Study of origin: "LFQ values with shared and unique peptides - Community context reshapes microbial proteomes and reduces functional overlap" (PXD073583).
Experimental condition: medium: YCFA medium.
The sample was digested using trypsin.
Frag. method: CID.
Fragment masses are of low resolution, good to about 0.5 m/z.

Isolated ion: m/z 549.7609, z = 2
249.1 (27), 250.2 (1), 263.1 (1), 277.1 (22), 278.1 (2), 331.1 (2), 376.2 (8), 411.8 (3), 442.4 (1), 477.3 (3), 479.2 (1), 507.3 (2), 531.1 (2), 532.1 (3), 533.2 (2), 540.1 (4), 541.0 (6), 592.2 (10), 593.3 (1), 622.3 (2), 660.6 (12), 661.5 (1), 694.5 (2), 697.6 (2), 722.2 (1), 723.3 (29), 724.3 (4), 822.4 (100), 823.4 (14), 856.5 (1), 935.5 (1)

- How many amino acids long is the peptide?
  A total of 9 residues.

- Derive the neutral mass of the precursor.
  It is 1097.507 Da, since (m/z − 1.00728) × 2 gives that value.

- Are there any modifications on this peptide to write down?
  No, none.

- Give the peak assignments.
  {"y4": 477.3, "y5": 592.2, "y6": 723.3, "y7": 822.4, "y7^2+": 411.8, "b2": 277.1, "b3": 376.2, "b4": 507.3, "b5": 622.3, "a2": 249.1, "parent-H2O^2+": 541.0, "y5 isotope": 593.3, "y6 isotope": 724.3, "y7 isotope": 823.4}

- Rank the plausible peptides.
  YIVMDENSK
ID confidence: near certain, 99%